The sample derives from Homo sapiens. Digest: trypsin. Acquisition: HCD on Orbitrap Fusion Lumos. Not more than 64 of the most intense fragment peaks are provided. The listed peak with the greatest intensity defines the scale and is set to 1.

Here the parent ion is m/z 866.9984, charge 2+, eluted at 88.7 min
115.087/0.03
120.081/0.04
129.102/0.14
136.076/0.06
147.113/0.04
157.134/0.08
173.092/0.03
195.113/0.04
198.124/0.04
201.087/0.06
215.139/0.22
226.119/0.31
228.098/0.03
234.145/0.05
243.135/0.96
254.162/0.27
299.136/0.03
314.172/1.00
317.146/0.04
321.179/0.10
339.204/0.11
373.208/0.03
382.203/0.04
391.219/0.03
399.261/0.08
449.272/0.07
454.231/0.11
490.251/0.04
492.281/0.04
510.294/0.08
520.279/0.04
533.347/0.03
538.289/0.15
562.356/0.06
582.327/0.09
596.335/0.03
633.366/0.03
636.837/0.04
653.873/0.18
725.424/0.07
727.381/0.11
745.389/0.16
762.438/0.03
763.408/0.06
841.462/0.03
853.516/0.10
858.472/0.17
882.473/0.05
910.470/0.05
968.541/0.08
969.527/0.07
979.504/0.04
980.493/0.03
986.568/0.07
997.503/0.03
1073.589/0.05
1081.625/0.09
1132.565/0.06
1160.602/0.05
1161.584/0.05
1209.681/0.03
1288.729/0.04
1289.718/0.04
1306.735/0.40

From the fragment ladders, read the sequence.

Precursor record: m/z 866.9984 | charge 2+ | neutral mass 1731.982 Da.

y ladder as read from the C-terminus, with water plus a proton (19.018) as the base:
y1 147.113: +128.095 = K
y2 234.145: +87.032 = S
y3 321.179: +87.034 = S
y4 449.272: +128.093 = K
y5 562.356: +113.084 = L/I
y6 725.424: +163.068 = Y
y7 853.516: +128.092 = K
y8 968.541: +115.025 = D
y9 1081.625: +113.084 = L/I
y10 1209.681: +128.056 = Q
y11 1306.735: +97.054 = P
Step from the last y ion to MH+: 426.25 = a stretch of undetermined residues

b series, read from the N-terminus, beginning at a proton (1.007):
b2 243.135: +242.128 = a gap, perhaps E + L/I, or K + N
b3 314.172: +71.037 = A

b 314.172 plus y 1306.735 differs from the neutral mass plus two protons by 113.09 = L/I

These singly charged ions give only part of the sequence: (242.128 Da)ALPQLDKYLKSSK. Leu and Ile weigh the same, so both are written L.

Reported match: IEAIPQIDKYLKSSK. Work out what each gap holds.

IE accounts for the 242.128 gap (calc. 242.127).
The whole peptide comes to 1731.977 Da, against 1731.982 measured.

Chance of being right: 0.99
Peak assignments:
* 129.102 = y(1)-H2O
* 136.076 = Y immonium
* 147.113 = y(1)
* 173.092 = int(EA-CO)
* 198.124 = int(PQ-CO)
* 201.087 = int(EA)
* 215.139 = a(2)
* 226.119 = int(PQ)
* 234.145 = y(2)
* 243.135 = b(2)
* 314.172 = b(3)
* 321.179 = y(3)
* 339.204 = int(IPQ)
* 449.272 = y(4)
* 454.231 = int(PQID)
* 492.281 = int(YLKS)
* 520.279 = int(IDKY)
* 533.347 = int(KYLK)
* 562.356 = y(5)
* 582.327 = int(PQIDK)
* 596.335 = y(10)-H2O++
* 653.873 = y(11)++
* 725.424 = y(6)
* 745.389 = int(PQIDKY)
* 853.516 = y(7)
* 968.541 = y(8)
* 1081.625 = y(9)
* 1209.681 = y(10)
* 1288.729 = y(11)-H2O
* 1289.718 = y(11)-NH3
* 1306.735 = y(11)